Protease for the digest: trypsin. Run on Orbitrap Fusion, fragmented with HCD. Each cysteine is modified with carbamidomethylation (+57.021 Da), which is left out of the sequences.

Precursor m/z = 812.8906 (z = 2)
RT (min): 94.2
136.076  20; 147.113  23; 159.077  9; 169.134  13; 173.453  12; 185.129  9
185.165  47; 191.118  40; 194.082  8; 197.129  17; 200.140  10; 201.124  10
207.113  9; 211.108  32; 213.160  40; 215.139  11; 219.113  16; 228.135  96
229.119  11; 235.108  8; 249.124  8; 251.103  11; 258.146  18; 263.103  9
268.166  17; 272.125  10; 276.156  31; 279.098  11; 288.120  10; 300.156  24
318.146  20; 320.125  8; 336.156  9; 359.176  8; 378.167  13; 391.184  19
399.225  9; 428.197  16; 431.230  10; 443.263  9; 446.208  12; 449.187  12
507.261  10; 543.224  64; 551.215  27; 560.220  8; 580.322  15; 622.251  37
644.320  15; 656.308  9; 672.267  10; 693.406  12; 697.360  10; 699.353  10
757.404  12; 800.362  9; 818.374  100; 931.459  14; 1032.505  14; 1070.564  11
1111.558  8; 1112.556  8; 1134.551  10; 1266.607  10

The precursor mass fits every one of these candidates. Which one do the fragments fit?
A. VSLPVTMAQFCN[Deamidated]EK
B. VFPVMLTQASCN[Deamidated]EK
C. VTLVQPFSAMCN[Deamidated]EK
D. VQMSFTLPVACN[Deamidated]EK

Result: D, VQMSFTLPVACN[Deamidated]EK.

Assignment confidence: confident, 99%
Fragment matches:
y1 147.113
y2 276.156
y3 391.184
y4 551.215
y5 622.251
y7 818.374
y8 931.459
y9 1032.505
y11 1266.607
b2 228.135
b3 359.176
b4 446.208
y2-H2O 258.146
y7-H2O 800.362
b2-NH3 211.108
b4-H2O 428.197
a2 200.140
int PV-CO 169.134
int PV 197.129
int SF-CO 207.113
int TL 215.139
int SF 235.108
int FT 249.124
int PVA 268.166
int SFT-H2O 318.146
int SFT 336.156
int PVACN[Deamidated] 543.224
int PVACN[Deamidated]E 672.267